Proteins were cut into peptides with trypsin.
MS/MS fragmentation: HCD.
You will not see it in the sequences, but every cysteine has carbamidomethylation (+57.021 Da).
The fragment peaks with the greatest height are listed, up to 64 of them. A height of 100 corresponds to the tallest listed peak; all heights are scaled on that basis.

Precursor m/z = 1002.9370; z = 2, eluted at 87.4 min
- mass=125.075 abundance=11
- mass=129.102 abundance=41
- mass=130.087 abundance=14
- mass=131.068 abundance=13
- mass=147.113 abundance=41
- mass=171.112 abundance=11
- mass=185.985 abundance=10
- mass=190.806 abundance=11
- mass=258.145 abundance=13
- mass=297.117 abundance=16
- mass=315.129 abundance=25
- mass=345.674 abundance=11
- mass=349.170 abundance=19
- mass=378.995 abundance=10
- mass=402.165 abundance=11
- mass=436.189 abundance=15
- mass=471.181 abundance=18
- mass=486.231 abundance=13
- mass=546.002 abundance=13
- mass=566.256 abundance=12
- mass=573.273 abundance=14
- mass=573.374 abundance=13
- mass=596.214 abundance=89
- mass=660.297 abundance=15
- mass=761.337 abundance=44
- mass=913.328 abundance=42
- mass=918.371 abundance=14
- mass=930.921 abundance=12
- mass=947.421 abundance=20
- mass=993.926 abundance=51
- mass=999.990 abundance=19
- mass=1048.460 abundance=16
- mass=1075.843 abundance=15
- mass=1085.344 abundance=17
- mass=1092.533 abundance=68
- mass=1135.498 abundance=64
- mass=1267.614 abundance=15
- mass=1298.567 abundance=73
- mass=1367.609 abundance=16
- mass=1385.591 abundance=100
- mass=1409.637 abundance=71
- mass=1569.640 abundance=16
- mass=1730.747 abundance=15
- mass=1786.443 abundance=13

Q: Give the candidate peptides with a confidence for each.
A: SGSTSSLSYSTWTSSHSDK
Reliability: 90%

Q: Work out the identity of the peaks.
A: y1-H2O (129.102); y1-NH3 (130.087); y1 (147.113); b4-H2O (315.129); y3 (349.170); b5-H2O (402.165); y4 (486.231); y5 (573.273); y6 (660.297); y7 (761.337); y17++ (930.921); y8 (947.421); prec-H2O++ (993.926); y9 (1048.460); y10 (1135.498); y11 (1298.567); y12-H2O (1367.609); y12 (1385.591)

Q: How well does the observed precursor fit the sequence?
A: The theoretical m/z is 1002.9427, which gives an error of -5.7 ppm.

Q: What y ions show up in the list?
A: y1, y3, y4, y5, y6, y7, y8, y9, y10, y11, y12 and y17.